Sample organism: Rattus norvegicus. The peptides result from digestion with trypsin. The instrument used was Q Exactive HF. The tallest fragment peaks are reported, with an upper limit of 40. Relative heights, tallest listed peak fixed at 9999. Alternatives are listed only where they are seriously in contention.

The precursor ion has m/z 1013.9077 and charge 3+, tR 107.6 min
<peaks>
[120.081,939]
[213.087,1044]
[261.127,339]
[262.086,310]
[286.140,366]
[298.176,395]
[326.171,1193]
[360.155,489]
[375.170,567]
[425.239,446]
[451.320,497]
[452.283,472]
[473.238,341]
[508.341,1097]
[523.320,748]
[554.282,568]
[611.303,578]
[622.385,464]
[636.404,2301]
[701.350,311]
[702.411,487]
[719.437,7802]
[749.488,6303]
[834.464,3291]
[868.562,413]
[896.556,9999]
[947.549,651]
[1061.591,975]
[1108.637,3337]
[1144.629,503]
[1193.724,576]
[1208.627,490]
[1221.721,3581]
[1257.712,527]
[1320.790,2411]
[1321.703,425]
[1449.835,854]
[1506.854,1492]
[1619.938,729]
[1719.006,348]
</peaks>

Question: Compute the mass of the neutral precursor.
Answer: Neutral mass = 3 × (m/z − 1.00728) = 3038.701 Da.

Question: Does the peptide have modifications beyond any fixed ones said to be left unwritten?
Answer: Yes, report a TMTpro tag on the N-terminus, oxidation on M15 and a TMTpro tag on K22.

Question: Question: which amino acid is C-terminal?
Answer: Lysine, symbol K.

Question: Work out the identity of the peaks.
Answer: imm F 120.081, PD internal 213.087, LM(+15.99) internal 261.127, M(+15.99)N internal 262.086, VEG internal 286.140, PDL internal 326.171, FPD internal 360.155, LM(+15.99)N internal 375.170, PDLV internal 425.239, y1 451.320, b1 452.283, IFPD internal 473.238, y2 508.341, b2 523.320, PDLVE internal 554.282, PDLVEG internal 611.303, y3 622.385, b3 636.404, y4-NH3 702.411, y4 719.437, b4 749.488, y5 834.464, a5 868.562, b5 896.556, y6 947.549, y7 1061.591, b7 1108.637, y8-CH4SO 1144.629, a8 1193.724, y8 1208.627, b8 1221.721, y9-CH4SO 1257.712, b9 1320.790, y9 1321.703, b10 1449.835, b11 1506.854, b12 1619.938, b13 1719.006

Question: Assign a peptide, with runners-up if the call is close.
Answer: (+304.21)-FALIFPDLVEGLVLM(+15.99)NIDPNGK(+304.21)
Posterior probability: 0.99